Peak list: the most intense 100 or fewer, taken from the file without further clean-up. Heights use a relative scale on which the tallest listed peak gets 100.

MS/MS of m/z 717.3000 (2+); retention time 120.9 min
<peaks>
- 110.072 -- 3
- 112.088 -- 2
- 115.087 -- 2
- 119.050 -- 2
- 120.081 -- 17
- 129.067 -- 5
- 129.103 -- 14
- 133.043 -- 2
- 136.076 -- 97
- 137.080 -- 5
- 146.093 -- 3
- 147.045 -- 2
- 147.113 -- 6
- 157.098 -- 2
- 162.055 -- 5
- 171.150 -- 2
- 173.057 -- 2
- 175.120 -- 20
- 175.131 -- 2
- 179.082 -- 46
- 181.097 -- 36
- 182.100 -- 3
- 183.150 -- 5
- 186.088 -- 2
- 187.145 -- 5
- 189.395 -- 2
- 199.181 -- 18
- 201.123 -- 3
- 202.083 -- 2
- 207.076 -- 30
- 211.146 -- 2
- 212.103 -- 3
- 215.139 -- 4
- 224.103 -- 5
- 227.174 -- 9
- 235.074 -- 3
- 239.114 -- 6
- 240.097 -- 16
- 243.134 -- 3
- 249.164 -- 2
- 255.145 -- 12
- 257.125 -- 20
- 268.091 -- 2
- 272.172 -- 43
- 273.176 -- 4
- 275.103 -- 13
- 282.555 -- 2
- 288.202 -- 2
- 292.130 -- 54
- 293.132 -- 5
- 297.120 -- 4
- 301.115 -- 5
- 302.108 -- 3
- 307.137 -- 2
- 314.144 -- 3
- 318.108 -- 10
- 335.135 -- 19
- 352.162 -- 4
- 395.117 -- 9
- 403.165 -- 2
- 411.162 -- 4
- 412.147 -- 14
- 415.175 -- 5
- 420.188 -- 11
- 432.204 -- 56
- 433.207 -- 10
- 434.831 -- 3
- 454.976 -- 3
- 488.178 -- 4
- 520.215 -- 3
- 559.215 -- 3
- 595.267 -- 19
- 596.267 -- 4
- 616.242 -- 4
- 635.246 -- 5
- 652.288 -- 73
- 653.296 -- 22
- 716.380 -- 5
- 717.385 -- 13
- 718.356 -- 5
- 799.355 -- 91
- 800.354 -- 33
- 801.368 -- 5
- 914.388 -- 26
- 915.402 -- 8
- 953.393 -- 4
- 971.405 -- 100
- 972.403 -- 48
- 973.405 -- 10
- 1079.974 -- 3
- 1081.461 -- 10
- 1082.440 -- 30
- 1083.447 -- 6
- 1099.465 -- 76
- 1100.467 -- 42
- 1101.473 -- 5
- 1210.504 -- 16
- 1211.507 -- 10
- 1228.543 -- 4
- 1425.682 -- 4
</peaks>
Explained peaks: 175.120 y1, 272.172 y2, 432.204 y3, 595.267 y4, 652.288 y5, 799.355 y6, 914.388 y7, 971.405 y8, 1099.465 y9, 207.076 b1, 335.135 b2, 520.215 b4, 635.246 b5, 255.145 y2-NH3, 415.175 y3-NH3, 953.393 y8-H2O, 1081.461 y9-H2O, 1082.440 y9-NH3, 1210.504 y10-NH3, 318.108 b2-NH3, 179.082 a1, 307.137 a2, 173.057 int GD, 186.088 int QG, 257.125 int QQ, 301.115 int QGD, 314.144 int QQG, 112.088 Imm-R-NH3, 120.081 Imm-F, 133.043 Imm-C(cam), 136.076 Imm-Y, 137.080 Imm-Y isotope, 273.176 y2 isotope, 433.207 y3 isotope, 596.267 y4 isotope, 653.296 y5 isotope, 800.354 y6 isotope, 972.403 y8 isotope, 973.405 y8 2nd isotope, 1083.447 y9-NH3 isotope, 1100.467 y9 isotope, 1101.473 y9 2nd isotope, 1211.507 y10-NH3 isotope
Sequences that fit:
* (carb)-YQQGDFGYC(cam)PR 99%
Formula: C62H84N18O20S; Monoisotopic mass: 1432.5830 Da; Precursor mass error: +1.7 ppm; Bonds covered: 10 of 10; Protein: Casein kinase II subunit beta (CSNK2B, P67870); Protein positions: 101-111; Measured neutral mass: 1432.585 Da; Order not fixed by the main ion series: none

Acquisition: Sample origin: Homo sapiens. Experimental condition: strain: HEK293T; material: cells; method: Q Exactive, data-dependent MS/MS. Proteins were cut into peptides with trypsin. Fragmented by HCD.